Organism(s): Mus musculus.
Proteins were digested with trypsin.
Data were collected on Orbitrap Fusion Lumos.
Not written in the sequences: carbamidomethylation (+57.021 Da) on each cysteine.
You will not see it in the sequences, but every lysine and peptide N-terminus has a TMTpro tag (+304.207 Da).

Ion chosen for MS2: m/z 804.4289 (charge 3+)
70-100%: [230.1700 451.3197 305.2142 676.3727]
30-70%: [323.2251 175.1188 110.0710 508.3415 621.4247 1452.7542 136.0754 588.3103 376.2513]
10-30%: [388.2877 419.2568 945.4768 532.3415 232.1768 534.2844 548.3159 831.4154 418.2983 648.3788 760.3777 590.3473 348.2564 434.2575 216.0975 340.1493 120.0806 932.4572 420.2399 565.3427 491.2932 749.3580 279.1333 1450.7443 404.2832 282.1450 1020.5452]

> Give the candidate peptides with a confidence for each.
DNPEATQQM(ox)NDLIIGK (very strong)

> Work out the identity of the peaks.
451.3197: y1; 508.3415: y2; 621.4247: y3; 676.3727: y9 2+; 420.2399: b1; 534.2844: b2; 760.3777: b4; 831.4154: b5; 932.4572: b6; 305.2142: tag ion